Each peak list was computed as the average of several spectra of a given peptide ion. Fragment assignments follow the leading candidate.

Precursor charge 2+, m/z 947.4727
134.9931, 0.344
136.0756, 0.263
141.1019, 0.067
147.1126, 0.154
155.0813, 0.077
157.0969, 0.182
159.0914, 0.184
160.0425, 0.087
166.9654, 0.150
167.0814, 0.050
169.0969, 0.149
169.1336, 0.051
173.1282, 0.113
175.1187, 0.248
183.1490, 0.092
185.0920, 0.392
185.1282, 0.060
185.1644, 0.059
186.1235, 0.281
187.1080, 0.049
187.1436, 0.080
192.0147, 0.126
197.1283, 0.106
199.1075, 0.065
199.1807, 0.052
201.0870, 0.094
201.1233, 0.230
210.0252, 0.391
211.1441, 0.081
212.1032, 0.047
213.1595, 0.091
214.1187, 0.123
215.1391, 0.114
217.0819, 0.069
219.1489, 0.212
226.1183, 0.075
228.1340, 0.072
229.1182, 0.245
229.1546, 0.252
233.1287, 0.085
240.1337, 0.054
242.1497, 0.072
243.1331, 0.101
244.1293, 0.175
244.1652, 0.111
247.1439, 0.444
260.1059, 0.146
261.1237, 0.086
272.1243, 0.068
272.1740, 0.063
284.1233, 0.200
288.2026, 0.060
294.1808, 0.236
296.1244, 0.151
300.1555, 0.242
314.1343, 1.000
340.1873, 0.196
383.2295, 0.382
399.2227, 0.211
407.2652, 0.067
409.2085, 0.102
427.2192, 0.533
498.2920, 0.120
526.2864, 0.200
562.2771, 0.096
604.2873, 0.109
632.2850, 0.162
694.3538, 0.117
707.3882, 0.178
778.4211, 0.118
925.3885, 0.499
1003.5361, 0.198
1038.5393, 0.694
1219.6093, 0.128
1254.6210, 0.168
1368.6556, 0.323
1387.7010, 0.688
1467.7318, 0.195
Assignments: 147.11 (y1) | 294.18 (y2) | 407.27 (y3) | 707.39 (y6) | 778.42 (y7) | 1038.54 (y9) | 1254.62 (y11) | 1368.66 (y12) | 1467.73 (y13) | 185.09 (b2) | 314.13 (b3) | 427.22 (b4) | 526.29 (b5) | 167.08 (b2-H2O) | 296.12 (b3-H2O) | 409.21 (b4-H2O) | 157.10 (a2) | 399.22 (a4) | 498.29 (a5) | 340.19 (int. PEL) | 632.29 (int. PYAGGW) | 136.08 (Imm-Y) | 159.09 (Imm-W)
Peptide: SPELVNSEPYAGGWIFK (confidence 99%)
Mods: none | Theoretical neutral mass: 1892.9309 Da | Backbone bonds with an ion: 11 of 16 | From protein: Glycine cleavage system H protein (gcvH, P0A6T9) | Protein positions: 88-104 | Species: Escherichia coli

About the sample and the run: The sample originates from Escherichia coli. The fragments were produced by HCD.